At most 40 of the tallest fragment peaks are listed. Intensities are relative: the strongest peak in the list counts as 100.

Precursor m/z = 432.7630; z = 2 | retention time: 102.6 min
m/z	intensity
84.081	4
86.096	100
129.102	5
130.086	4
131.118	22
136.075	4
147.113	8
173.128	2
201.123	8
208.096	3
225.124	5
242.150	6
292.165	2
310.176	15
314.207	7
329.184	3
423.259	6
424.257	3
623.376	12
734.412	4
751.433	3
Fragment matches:
immonium K-NH3	84.081
immonium L/I	86.096
y1-H2O	129.102
y1-NH3	130.086
immonium Y	136.075
y1	147.113
int SL-CO	173.128
int SL	201.123
b2-NH3	225.124
b2	242.150
y2-H2O	292.165
y2	310.176
int SLL	314.207
b3	329.184
y3	423.259
y5	623.376
y6-NH3	734.412
y6	751.433
Best match: LQSLLYK - very strong, 99%
Elemental formula: C41H69N9O11; Calculated monoisotopic mass: 863.5117 Da; Error: -0.2 ppm; Intensity explained: 88%; Cleavages seen: 6 of 6; Order not shown by the fragments: none

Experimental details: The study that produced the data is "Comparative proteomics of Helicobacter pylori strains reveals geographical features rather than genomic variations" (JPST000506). Sample conditions: organism: Helicobacter pylori. Protease used: trypsin.